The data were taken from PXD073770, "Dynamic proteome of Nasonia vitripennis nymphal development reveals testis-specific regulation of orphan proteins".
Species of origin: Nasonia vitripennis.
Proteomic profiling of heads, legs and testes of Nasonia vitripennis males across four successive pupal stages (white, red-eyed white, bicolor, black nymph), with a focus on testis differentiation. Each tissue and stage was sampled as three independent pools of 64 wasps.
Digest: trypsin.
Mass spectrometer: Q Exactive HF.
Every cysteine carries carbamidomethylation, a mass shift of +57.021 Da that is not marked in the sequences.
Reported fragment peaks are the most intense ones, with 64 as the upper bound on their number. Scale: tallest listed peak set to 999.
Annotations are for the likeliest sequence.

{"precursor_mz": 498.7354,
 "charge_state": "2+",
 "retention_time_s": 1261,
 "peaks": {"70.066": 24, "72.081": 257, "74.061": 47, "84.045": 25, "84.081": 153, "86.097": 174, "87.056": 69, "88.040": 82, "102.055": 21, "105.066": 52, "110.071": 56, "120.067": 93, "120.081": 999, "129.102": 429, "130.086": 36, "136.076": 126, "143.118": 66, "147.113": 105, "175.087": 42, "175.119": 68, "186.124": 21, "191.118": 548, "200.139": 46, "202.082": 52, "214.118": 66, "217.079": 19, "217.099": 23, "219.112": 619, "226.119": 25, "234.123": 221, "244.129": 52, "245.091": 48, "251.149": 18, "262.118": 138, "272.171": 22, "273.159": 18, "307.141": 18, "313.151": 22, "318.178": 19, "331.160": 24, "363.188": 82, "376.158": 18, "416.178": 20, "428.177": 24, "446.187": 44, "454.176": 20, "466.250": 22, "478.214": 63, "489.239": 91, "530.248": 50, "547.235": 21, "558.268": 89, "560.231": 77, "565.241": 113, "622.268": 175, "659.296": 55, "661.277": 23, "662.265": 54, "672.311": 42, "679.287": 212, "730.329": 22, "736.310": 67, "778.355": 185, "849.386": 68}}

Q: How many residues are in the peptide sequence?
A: Length: 9 residues.

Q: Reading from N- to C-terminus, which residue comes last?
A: T, that is, threonine.

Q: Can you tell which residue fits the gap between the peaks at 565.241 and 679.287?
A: Measured gap 114.046 versus residue mass 114.043: a match to asparagine (N).

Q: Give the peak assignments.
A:
120.067	y1
363.188	y3
478.214	y4
565.241	y5
679.287	y6
778.355	y7
849.386	y8
219.112	b2
318.178	b3
102.055	y1-18
217.079	y2-18
547.235	y5-18
661.277	y6-18
662.265	y6-17
191.118	a2
186.124	int VN-28
202.082	int NS
214.118	int VN
244.129	int DK
313.151	int SDK-18
331.160	int SDK
416.178	int VNSD
446.187	int SDKD
72.081	immonium V
74.061	immonium T
84.081	immonium K-17
87.056	immonium N
88.040	immonium D
120.081	immonium F

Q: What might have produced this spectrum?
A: FAVNSDKDT
Confidence: secure, 99%

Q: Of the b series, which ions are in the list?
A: b2 and b3.

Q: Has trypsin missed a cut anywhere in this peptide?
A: The enzyme failed to cut after K7, giving a count of 1.

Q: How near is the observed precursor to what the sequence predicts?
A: Calc. m/z 498.7353, error +0.3 ppm.

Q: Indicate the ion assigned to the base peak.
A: The signal at m/z 120.081 is annotated immonium F: the immonium ion of phenylalanine.